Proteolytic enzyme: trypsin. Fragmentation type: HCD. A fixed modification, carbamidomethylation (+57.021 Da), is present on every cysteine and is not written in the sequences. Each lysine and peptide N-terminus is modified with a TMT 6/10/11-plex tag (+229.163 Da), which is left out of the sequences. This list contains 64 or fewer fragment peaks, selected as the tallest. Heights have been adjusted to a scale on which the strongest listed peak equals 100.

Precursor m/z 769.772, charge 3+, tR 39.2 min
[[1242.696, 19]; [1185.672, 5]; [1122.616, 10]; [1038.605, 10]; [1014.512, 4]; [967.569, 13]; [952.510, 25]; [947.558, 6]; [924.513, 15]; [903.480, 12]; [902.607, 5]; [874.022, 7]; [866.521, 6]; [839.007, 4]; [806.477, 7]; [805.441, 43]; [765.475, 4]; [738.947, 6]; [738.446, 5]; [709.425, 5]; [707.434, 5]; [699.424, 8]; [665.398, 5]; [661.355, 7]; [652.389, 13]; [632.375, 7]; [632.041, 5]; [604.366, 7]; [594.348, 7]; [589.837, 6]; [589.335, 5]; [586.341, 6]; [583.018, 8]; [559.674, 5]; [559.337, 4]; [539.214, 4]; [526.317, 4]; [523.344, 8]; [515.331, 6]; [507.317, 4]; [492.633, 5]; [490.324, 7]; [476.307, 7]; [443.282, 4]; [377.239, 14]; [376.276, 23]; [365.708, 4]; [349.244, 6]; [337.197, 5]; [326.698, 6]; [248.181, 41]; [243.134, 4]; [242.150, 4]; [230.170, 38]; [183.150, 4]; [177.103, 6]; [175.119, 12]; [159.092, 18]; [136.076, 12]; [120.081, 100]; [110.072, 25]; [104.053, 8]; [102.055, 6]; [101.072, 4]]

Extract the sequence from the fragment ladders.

Precursor record: m/z 769.772 | charge 3+ | neutral mass 2306.294 Da.

With water plus a proton (19.018) as the starting point, the y ladder from the C-terminus reads:
y1 175.119: +156.101 = R
y? 515.331: +340.212 = an open gap
y? 652.389: +137.058 = H
y? 765.475: +113.086 = L/I
y? 866.521: +101.046 = T
y? 967.569: +101.048 = T
y? 1038.605: +71.036 = A
y? 1185.672: +147.067 = F
y? 1242.696: +57.024 = G
From the last y ion up to MH+: 1064.61 = an open gap

Here is the b series, read from the N-terminus and starting from a proton (1.007):
b1 377.239: +376.232 = F with the terminal +229.16
b2 490.324: +113.085 = L/I
b3 604.366: +114.042 = N
b? 805.441: +201.075 = a gap consistent with N + S
b? 952.510: +147.069 = F
b? 1122.616: +170.106 = a gap consistent with A + V, or G + L/I

b 952.510 plus y 1242.696 differs from the neutral mass plus two protons by 113.10 = L/I

From these steps alone: FLN[201.075]FLGFATTLH[340.212]R. L is written for L/I.

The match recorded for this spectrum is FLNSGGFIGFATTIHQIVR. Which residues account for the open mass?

201.075 Da is SGG, whose residues add up to 201.075.
340.212 Da is QIV, whose residues add up to 340.211.
Peptide mass: 2306.274 Da (calculated).

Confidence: confident, 99%
Explained peaks: 101.072 Q immonium, 110.072 H immonium, 120.081 F immonium, 175.119 y1, 230.170 tag ion, 242.150 QI internal, 326.698 y5(2+), 349.244 a1, 377.239 b1, 490.324 b2, 515.331 y4, 604.366 b3, 652.389 y5, 765.475 y6, 805.441 b6, 866.521 y7, 924.513 a7, 952.510 b7, 967.569 y8, 1038.605 y9, 1122.616 b9, 1185.672 y10, 1242.696 y11